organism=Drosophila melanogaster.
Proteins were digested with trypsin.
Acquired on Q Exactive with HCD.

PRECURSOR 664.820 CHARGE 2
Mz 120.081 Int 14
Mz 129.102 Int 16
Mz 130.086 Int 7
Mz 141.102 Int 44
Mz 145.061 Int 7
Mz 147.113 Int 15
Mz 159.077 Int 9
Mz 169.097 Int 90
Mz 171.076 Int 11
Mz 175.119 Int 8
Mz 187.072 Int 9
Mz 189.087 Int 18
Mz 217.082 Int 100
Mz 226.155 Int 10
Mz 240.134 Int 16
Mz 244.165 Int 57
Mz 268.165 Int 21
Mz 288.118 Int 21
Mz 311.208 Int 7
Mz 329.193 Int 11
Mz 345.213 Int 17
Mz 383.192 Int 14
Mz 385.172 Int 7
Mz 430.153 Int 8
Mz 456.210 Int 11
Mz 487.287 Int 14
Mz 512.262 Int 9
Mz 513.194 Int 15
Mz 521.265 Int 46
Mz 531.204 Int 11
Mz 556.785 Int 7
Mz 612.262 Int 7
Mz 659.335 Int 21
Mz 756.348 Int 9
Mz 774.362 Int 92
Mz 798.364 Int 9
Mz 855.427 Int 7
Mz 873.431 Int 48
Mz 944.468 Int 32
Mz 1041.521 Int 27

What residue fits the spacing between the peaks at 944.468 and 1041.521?
gap=97.053; residue=proline (P); residue mass=97.053

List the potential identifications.
TDAPAVN[Deamidated]GDAATPK
Probability correct: 99%

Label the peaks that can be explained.
ion	m/z
y1-H2O	129.102
y1-NH3	130.086
int AP-CO	141.102
y1	147.113
int DA-CO	159.077
int AP	169.097
int DA	187.072
a2	189.087
b2	217.082
y2-H2O	226.155
int APA	240.134
y2	244.165
int PAV	268.165
b3	288.118
y3	345.213
int PAVN[Deamidated]	383.192
b4	385.172
b5	456.210
y5	487.287
y11-H2O++	512.262
y11++	521.265
y12++	556.785
y7	659.335
y8-H2O	756.348
y8	774.362
y9-H2O	855.427
y9	873.431
y10	944.468
y11	1041.521

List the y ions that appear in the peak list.
y1, y2, y3, y5, y7, y8, y9, y10, y11 and y12.

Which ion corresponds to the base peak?
At m/z 217.082 the ion is b2, which denotes the first 2 residues (TD), charge 1+.

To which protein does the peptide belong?
A-kinase anchor protein 200 (Akap200, Q9VLL3), residues 38 to 51.